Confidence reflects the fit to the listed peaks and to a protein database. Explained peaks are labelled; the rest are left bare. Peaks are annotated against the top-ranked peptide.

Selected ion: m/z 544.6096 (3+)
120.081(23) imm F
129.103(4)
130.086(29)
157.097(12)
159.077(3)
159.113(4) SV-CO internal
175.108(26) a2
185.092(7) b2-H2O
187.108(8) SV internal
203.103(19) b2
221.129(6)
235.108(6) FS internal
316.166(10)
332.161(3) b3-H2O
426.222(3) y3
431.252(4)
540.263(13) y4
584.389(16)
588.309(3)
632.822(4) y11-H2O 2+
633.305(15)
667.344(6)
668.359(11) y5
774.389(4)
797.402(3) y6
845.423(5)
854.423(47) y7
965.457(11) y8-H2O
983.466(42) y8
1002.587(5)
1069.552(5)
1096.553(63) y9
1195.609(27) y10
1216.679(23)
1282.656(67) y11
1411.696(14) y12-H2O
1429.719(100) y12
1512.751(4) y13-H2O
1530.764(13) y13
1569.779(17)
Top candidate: TTFSVLEGEKNNHR (confidence 99%)
Mods: none
Share of listed intensity explained: 75%
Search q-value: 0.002
From protein: Sterol O-acyltransferase 1 (SOAT1, P35610)
Protein positions: 95-108
Protein's organism: Homo sapiens
Order not fixed by the main ion series: N12-R14

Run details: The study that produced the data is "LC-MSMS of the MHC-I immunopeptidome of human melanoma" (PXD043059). Species: Homo sapiens. The peptides were measured without protease digestion. Instrument: orbitrap.